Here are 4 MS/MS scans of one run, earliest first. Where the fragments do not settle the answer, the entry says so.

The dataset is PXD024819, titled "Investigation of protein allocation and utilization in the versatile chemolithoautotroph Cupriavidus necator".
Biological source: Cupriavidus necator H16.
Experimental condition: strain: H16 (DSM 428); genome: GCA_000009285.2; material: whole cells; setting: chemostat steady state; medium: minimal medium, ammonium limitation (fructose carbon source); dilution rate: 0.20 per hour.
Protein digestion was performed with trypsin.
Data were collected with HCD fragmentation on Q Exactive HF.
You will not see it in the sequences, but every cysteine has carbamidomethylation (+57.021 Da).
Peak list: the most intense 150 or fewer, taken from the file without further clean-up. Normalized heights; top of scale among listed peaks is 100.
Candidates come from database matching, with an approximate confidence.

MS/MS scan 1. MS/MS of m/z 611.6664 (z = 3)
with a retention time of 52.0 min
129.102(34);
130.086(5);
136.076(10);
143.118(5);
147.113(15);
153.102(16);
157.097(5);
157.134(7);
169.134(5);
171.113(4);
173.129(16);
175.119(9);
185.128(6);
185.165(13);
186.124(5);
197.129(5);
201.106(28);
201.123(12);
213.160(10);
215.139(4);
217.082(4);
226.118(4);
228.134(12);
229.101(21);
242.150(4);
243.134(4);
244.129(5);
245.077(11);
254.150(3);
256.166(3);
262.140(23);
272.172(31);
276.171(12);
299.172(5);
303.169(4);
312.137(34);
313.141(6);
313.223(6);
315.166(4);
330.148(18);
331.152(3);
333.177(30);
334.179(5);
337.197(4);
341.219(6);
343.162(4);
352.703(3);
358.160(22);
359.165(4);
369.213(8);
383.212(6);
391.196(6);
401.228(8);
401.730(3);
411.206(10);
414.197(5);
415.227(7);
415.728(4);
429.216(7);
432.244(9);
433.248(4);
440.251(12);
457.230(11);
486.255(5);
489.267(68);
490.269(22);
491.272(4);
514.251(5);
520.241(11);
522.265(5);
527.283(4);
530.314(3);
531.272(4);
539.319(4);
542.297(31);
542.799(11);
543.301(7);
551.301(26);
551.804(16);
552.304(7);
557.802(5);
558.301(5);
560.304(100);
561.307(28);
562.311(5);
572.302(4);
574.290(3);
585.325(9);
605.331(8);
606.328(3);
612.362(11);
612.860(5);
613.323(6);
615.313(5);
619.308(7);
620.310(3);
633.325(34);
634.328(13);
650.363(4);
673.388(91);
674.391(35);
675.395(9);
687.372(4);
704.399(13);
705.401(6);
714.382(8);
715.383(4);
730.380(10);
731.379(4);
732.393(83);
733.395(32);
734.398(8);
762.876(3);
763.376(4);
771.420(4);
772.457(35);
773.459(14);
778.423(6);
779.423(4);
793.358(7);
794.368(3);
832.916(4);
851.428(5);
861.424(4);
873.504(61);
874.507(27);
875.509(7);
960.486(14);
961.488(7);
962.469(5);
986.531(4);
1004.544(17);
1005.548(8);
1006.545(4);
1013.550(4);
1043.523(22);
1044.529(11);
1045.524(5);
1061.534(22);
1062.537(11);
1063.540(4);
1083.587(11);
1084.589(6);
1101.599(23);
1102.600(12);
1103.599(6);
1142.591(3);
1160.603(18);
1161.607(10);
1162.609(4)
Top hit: FKDEIVPMTVLAGVADK
Chance of being right: 0.99
Also possible: n/a
Chemical formula: C83H137N19O25S | Precursor mass error: +1.1 ppm | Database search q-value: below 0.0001
Explained peaks: y(1) at 147.11; y(2) at 262.14; y(3) at 333.18; y(4) at 432.24; y(5) at 489.27; y(6) at 560.30; y(7) at 673.39; y(7)++ at 337.20; y(8) at 772.46; y(9) at 873.50; y(10) at 1004.54; y(11) at 1101.60; y(11)++ at 551.30; b(2) at 276.17; b(3) at 391.20; b(4) at 520.24; b(5) at 633.33; b(6) at 732.39; b(7)++ at 415.23; b(8) at 960.49; b(9) at 1061.53; b(9)++ at 531.27; b(10) at 1160.60; y(1)-H2O at 129.10; y(1)-NH3 at 130.09; y(2)-H2O at 244.13; y(3)-H2O at 315.17; y(6)-H2O at 542.30; y(10)-H2O at 986.53; y(11)-H2O at 1083.59; b(5)-H2O at 615.31; b(6)-H2O at 714.38; b(9)-H2O at 1043.52; b(9)-H2O++ at 522.27; b(10)-H2O at 1142.59; a(5) at 605.33; a(6) at 704.40; VA-CO internal at 143.12; GV internal at 157.10; LA-CO internal at 157.13; VP-CO internal at 169.13; VA internal at 171.11; TV-CO internal at 173.13; LA internal at 185.13; IV-CO internal at 185.17; VP internal at 197.13; PM-CO internal at 201.11; TV internal at 201.12; IV internal at 213.16; EI-CO internal at 215.14; DE-CO internal at 217.08; AGV internal at 228.13; PM internal at 229.10; LAG internal at 242.15; EI internal at 243.13; DE internal at 245.08; AGVA internal at 299.17; PMT-H2O internal at 312.14; PMT internal at 330.15; VLAG internal at 341.22; GVAD internal at 343.16; DEI internal at 358.16; VPMT internal at 429.22; DEIV internal at 457.23; KDEI internal at 486.26; PMT-H2O internal isotope at 313.14; PMT internal isotope at 331.15; y(3) isotope at 334.18; DEI internal isotope at 359.17; b(7)++ isotope at 415.73; y(4) isotope at 433.25; y(5) isotope at 490.27; y(5) 2nd isotope at 491.27; y(6)-H2O isotope at 543.30; y(11)++ isotope at 551.80; y(11)++ 2nd isotope at 552.30; y(6) isotope at 561.31; y(6) 2nd isotope at 562.31; b(5) isotope at 634.33; y(7) isotope at 674.39; y(7) 2nd isotope at 675.40; a(6) isotope at 705.40; b(6)-H2O isotope at 715.38; b(6) isotope at 733.40; b(6) 2nd isotope at 734.40; y(8) isotope at 773.46; y(9) isotope at 874.51; y(9) 2nd isotope at 875.51; b(8) isotope at 961.49; y(10) isotope at 1005.55; y(10) 2nd isotope at 1006.55; b(9)-H2O isotope at 1044.53; b(9)-H2O 2nd isotope at 1045.52; b(9) isotope at 1062.54; b(9) 2nd isotope at 1063.54; y(11)-H2O isotope at 1084.59; y(11) isotope at 1102.60; y(11) 2nd isotope at 1103.60; b(10) isotope at 1161.61; b(10) 2nd isotope at 1162.61

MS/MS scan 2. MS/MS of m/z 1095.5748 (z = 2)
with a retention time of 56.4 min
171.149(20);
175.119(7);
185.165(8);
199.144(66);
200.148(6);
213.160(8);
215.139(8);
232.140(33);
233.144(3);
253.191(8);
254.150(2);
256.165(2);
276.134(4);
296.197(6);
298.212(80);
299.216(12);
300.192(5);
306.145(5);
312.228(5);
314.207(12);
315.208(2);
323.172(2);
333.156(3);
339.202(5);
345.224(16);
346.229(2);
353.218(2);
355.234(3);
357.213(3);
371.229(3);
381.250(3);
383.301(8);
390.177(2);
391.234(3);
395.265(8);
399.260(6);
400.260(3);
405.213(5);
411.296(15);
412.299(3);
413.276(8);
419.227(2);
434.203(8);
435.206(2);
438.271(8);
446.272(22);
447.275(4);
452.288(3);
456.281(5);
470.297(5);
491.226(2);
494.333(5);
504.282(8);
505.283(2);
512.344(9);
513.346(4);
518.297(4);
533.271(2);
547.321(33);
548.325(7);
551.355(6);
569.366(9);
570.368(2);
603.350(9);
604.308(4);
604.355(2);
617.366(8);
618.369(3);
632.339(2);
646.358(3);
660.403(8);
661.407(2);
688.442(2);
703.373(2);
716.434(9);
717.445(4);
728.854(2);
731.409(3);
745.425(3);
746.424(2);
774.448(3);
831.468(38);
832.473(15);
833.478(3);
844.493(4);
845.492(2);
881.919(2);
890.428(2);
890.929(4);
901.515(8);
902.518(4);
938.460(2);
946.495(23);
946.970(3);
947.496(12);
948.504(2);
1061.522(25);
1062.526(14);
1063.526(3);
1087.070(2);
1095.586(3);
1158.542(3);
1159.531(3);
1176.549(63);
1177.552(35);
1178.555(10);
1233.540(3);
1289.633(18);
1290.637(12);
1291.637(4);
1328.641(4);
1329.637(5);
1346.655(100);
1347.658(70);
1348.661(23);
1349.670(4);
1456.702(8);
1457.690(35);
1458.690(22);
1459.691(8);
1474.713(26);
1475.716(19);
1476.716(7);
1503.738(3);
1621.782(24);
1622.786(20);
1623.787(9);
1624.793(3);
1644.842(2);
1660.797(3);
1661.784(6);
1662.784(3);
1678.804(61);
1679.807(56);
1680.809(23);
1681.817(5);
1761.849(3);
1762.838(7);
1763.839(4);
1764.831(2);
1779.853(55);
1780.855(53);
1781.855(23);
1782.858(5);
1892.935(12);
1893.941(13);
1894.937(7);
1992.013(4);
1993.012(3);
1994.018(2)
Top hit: VVVITGFQGIDDDGNITTLGR
Chance of being right: 0.99
Also possible: n/a
Chemical formula: C95H156N26O33 | Precursor mass error: +1.0 ppm | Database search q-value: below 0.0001
Explained peaks: y(1) at 175.12; y(2) at 232.14; y(3) at 345.22; y(4) at 446.27; y(5) at 547.32; y(6) at 660.40; y(7) at 774.45; y(8) at 831.47; y(9) at 946.50; y(10) at 1061.52; y(11) at 1176.55; y(12) at 1289.63; y(13) at 1346.66; y(14) at 1474.71; y(15) at 1621.78; y(16) at 1678.80; y(17) at 1779.85; y(17)++ at 890.43; y(18) at 1892.94; y(18)++ at 946.97; y(19) at 1992.01; b(2) at 199.14; b(3) at 298.21; b(4) at 411.30; b(5) at 512.34; b(6) at 569.37; b(7) at 716.43; b(8) at 844.49; b(9) at 901.52; y(11)-H2O at 1158.54; y(11)-NH3 at 1159.53; y(13)-H2O at 1328.64; y(13)-NH3 at 1329.64; y(14)-H2O at 1456.70; y(14)-NH3 at 1457.69; y(14)-H2O++ at 728.85; y(16)-H2O at 1660.80; y(16)-NH3 at 1661.78; y(17)-H2O at 1761.85; y(17)-NH3 at 1762.84; y(17)-NH3++ at 881.92; y(18)-NH3++ at 938.46; b(5)-H2O at 494.33; b(6)-H2O at 551.36; a(2) at 171.15; a(4) at 383.30; a(7) at 688.44; precursor-NH3++ at 1087.07; VI-CO internal at 185.17; VI internal at 213.16; IT internal at 215.14; FQ internal at 276.13; VIT-H2O internal at 296.20; TGF internal at 306.15; VVI internal at 312.23; VIT internal at 314.21; GFQ internal at 333.16; VITG internal at 371.23; GFQG internal at 390.18; VVIT internal at 413.28; ITGF internal at 419.23; TGFQ internal at 434.20; b(2) isotope at 200.15; y(2) isotope at 233.14; b(3) isotope at 299.22; VIT internal isotope at 315.21; y(3) isotope at 346.23; b(4) isotope at 412.30; TGFQ internal isotope at 435.21; y(4) isotope at 447.28; b(5) isotope at 513.35; y(5) isotope at 548.33; b(6) isotope at 570.37; y(6) isotope at 661.41; y(8) isotope at 832.47; y(8) 2nd isotope at 833.48; b(8) isotope at 845.49; y(17)++ isotope at 890.93; b(9) isotope at 902.52; y(9) isotope at 947.50; y(9) 2nd isotope at 948.50; y(10) isotope at 1062.53; y(10) 2nd isotope at 1063.53; y(11) isotope at 1177.55; y(11) 2nd isotope at 1178.56; y(12) isotope at 1290.64; y(12) 2nd isotope at 1291.64; y(13) isotope at 1347.66; y(13) 2nd isotope at 1348.66; y(13) 3rd isotope at 1349.67; y(14)-NH3 isotope at 1458.69; y(14)-NH3 2nd isotope at 1459.69; y(14) isotope at 1475.72; y(14) 2nd isotope at 1476.72; y(15) isotope at 1622.79; y(15) 2nd isotope at 1623.79; y(15) 3rd isotope at 1624.79; y(16)-NH3 isotope at 1662.78; y(16) isotope at 1679.81; y(16) 2nd isotope at 1680.81; y(16) 3rd isotope at 1681.82; y(17)-NH3 isotope at 1763.84; y(17)-NH3 2nd isotope at 1764.83; y(17) isotope at 1780.86; y(17) 2nd isotope at 1781.86; y(17) 3rd isotope at 1782.86; y(18) isotope at 1893.94; y(18) 2nd isotope at 1894.94; y(19) isotope at 1993.01; y(19) 2nd isotope at 1994.02

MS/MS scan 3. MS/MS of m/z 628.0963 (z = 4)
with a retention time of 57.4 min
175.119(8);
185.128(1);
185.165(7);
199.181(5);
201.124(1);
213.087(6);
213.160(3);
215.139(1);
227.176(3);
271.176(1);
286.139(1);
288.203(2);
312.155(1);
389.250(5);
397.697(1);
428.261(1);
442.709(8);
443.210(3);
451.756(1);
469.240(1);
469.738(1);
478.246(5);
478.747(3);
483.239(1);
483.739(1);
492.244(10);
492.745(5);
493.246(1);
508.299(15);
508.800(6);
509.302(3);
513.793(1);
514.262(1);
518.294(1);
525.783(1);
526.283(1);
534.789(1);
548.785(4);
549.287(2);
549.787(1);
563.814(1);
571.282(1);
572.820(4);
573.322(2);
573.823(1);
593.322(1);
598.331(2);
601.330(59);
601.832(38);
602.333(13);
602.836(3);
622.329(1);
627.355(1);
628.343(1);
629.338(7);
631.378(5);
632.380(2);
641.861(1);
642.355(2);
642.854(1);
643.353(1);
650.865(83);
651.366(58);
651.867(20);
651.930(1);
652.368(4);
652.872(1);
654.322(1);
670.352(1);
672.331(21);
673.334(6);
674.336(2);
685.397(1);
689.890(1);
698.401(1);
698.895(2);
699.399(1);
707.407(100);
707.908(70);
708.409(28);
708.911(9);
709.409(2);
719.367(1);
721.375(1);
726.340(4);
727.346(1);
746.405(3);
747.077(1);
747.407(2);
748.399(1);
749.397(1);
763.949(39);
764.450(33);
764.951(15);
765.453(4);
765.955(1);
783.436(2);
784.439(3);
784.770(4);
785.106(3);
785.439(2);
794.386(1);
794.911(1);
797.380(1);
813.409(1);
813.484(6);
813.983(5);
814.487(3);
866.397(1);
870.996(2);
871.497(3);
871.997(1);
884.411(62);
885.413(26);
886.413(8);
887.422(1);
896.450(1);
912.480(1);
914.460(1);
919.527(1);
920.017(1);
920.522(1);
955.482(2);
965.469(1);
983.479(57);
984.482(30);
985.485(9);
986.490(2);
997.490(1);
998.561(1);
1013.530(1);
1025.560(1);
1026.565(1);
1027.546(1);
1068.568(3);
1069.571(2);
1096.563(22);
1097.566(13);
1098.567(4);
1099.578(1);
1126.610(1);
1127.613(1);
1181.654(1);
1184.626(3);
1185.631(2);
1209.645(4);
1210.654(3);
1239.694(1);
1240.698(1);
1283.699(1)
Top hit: SALREDPDVILVGELRDLETIR
Chance of being right: 0.99
Also possible: n/a
Chemical formula: C108H185N31O37 | Precursor mass error: +0.5 ppm | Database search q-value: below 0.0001
Explained peaks: y(1) at 175.12; y(2) at 288.20; y(3) at 389.25; y(4) at 518.29; y(5) at 631.38; y(6) at 746.41; y(7)++ at 451.76; y(8)++ at 508.30; y(9)++ at 572.82; y(10)++ at 601.33; y(11)++ at 650.87; y(12)++ at 707.41; y(13)++ at 763.95; y(14)++ at 813.48; y(15)++ at 871.00; y(16)++ at 919.53; y(20)+++ at 784.44; b(4) at 428.26; b(6) at 672.33; b(8) at 884.41; b(8)++ at 442.71; b(9) at 983.48; b(9)++ at 492.24; b(10) at 1096.56; b(10)++ at 548.79; b(11) at 1209.65; y(2)-NH3 at 271.18; y(8)-NH3 at 998.56; y(9)-H2O++ at 563.81; y(10)-NH3 at 1184.63; y(11)-NH3 at 1283.70; y(11)-H2O++ at 641.86; y(11)-NH3++ at 642.36; y(12)-H2O++ at 698.40; y(12)-NH3++ at 698.90; b(6)-H2O at 654.32; b(8)-H2O at 866.40; b(9)-H2O at 965.47; b(9)-H2O++ at 483.24; a(9) at 955.48; a(10) at 1068.57; a(11) at 1181.65; AL internal at 185.13; VI-CO internal at 185.17; IL-CO internal at 199.18; DP internal at 213.09; VI internal at 213.16; TI internal at 215.14; IL internal at 227.18; VGE internal at 286.14; PDV internal at 312.16; LRED internal at 514.26; b(8)++ isotope at 443.21; b(9)-H2O++ isotope at 483.74; b(9)++ isotope at 492.75; b(9)++ 2nd isotope at 493.25; y(8)++ isotope at 508.80; y(8)++ 2nd isotope at 509.30; b(10)++ isotope at 549.29; b(10)++ 2nd isotope at 549.79; y(9)++ isotope at 573.32; y(9)++ 2nd isotope at 573.82; y(10)++ isotope at 601.83; y(10)++ 2nd isotope at 602.33; y(10)++ 3rd isotope at 602.84; y(5) isotope at 632.38; y(11)-NH3++ isotope at 642.85; y(11)-NH3++ 2nd isotope at 643.35; y(11)++ isotope at 651.37; y(11)++ 2nd isotope at 651.87; y(11)++ 3rd isotope at 652.37; b(6) isotope at 673.33; b(6) 2nd isotope at 674.34; y(12)-NH3++ isotope at 699.40; y(12)++ isotope at 707.91; y(12)++ 2nd isotope at 708.41; y(12)++ 3rd isotope at 708.91; y(6) isotope at 747.41; y(13)++ isotope at 764.45; y(13)++ 2nd isotope at 764.95; y(13)++ 3rd isotope at 765.45; y(20)+++ isotope at 784.77; y(20)+++ 2nd isotope at 785.11; y(20)+++ 3rd isotope at 785.44; y(14)++ isotope at 813.98; y(14)++ 2nd isotope at 814.49; y(15)++ isotope at 871.50; y(15)++ 2nd isotope at 872.00; b(8) isotope at 885.41; b(8) 2nd isotope at 886.41; b(8) 3rd isotope at 887.42; b(9) isotope at 984.48; b(9) 2nd isotope at 985.49; b(9) 3rd isotope at 986.49; a(10) isotope at 1069.57; b(10) isotope at 1097.57; b(10) 2nd isotope at 1098.57; b(10) 3rd isotope at 1099.58; y(10)-NH3 isotope at 1185.63; b(11) isotope at 1210.65

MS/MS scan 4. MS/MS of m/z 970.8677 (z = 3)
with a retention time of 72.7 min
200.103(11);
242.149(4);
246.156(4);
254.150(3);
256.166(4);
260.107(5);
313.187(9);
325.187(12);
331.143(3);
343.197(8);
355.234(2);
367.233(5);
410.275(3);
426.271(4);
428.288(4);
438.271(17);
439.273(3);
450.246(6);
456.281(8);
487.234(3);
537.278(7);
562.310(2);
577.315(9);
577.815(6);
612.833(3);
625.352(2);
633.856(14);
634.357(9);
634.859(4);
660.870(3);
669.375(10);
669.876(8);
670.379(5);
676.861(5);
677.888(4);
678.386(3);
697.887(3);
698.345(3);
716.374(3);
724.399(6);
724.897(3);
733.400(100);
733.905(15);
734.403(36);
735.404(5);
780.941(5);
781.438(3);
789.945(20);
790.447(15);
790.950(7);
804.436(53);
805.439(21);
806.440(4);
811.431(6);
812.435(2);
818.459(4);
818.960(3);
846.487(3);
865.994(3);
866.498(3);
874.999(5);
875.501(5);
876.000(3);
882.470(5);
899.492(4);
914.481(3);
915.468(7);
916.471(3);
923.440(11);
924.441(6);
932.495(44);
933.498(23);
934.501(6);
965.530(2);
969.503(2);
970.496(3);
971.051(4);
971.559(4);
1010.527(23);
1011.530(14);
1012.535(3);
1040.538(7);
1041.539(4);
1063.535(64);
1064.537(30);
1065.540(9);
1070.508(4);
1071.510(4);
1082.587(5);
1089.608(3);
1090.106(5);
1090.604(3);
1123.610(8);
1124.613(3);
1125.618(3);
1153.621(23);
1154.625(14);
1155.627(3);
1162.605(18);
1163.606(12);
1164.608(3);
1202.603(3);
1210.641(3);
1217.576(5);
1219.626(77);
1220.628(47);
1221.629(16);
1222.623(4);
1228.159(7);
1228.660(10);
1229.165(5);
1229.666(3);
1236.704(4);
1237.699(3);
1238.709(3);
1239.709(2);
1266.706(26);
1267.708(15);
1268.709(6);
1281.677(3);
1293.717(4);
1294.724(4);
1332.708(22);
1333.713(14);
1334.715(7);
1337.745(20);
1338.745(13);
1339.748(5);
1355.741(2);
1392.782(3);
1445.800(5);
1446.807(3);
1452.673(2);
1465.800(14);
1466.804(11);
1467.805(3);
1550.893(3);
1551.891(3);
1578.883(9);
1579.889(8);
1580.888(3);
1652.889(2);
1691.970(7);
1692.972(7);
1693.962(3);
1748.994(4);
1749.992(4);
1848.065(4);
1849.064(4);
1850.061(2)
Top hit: ALASIPSRDELIAQLLGVMQAPVSGFAR
Chance of being right: 0.65
Also possible: ALASIPSRDELLAQLLGVMQAPVSGFAR [0.35]
Leucine and isoleucine cannot be told apart here.
Explained peaks under the best match: y(2) at 246.16; y(4) at 450.25; y(5) at 537.28; y(7) at 733.40; y(8) at 804.44; y(9) at 932.50; y(10) at 1063.54; y(11) at 1162.61; y(12) at 1219.63; y(13) at 1332.71; y(14) at 1445.80; y(23)++ at 1228.16; b(3) at 256.17; b(4) at 343.20; b(5) at 456.28; b(10) at 1040.54; b(11) at 1153.62; b(11)++ at 577.32; b(12) at 1266.71; b(12)++ at 633.86; b(13) at 1337.75; b(13)++ at 669.38; b(14) at 1465.80; b(15) at 1578.88; b(15)++ at 789.95; b(16) at 1691.97; b(16)++ at 846.49; b(17) at 1748.99; b(17)++ at 875.00; b(18) at 1848.07; b(21)++ at 1089.61; y(7)-NH3 at 716.37; y(9)-H2O at 914.48; y(9)-NH3 at 915.47; y(12)-NH3 at 1202.60; b(4)-H2O at 325.19; b(5)-H2O at 438.27; b(14)-H2O++ at 724.40; b(15)-H2O++ at 780.94; b(17)-H2O++ at 865.99; a(5) at 428.29; a(12) at 1238.71; a(15) at 1550.89; AQ internal at 200.10; QL internal at 242.15; MQ internal at 260.11; IAQ internal at 313.19; MQA internal at 331.14; QLL internal at 355.23; LIAQ internal at 426.27; PSRDEL internal at 698.35; b(5)-H2O isotope at 439.27; b(11)++ isotope at 577.82; b(12)++ isotope at 634.36; b(12)++ 2nd isotope at 634.86; b(13)++ isotope at 669.88; b(13)++ 2nd isotope at 670.38; b(14)-H2O++ isotope at 724.90; y(7) isotope at 734.40; y(7) 2nd isotope at 735.40; b(15)-H2O++ isotope at 781.44; b(15)++ isotope at 790.45; b(15)++ 2nd isotope at 790.95; y(8) isotope at 805.44; y(8) 2nd isotope at 806.44; b(17)-H2O++ isotope at 866.50; b(17)++ isotope at 875.50; b(17)++ 2nd isotope at 876.00; y(9)-NH3 isotope at 916.47; y(9) isotope at 933.50; y(9) 2nd isotope at 934.50; b(10) isotope at 1041.54; y(10) isotope at 1064.54; y(10) 2nd isotope at 1065.54; b(21)++ isotope at 1090.11; b(21)++ 2nd isotope at 1090.60; b(11) isotope at 1154.63; b(11) 2nd isotope at 1155.63; y(11) isotope at 1163.61; y(11) 2nd isotope at 1164.61; y(12) isotope at 1220.63; y(12) 2nd isotope at 1221.63; y(12) 3rd isotope at 1222.62; y(23)++ isotope at 1228.66; y(23)++ 2nd isotope at 1229.17; y(23)++ 3rd isotope at 1229.67; a(12) isotope at 1239.71; b(12) isotope at 1267.71; b(12) 2nd isotope at 1268.71; y(13) isotope at 1333.71; y(13) 2nd isotope at 1334.72; b(13) isotope at 1338.75; b(13) 2nd isotope at 1339.75; y(14) isotope at 1446.81; b(14) isotope at 1466.80; b(14) 2nd isotope at 1467.81; a(15) isotope at 1551.89; b(15) isotope at 1579.89; b(15) 2nd isotope at 1580.89; b(16) isotope at 1692.97; b(16) 2nd isotope at 1693.96; b(17) isotope at 1749.99; b(18) isotope at 1849.06; b(18) 2nd isotope at 1850.06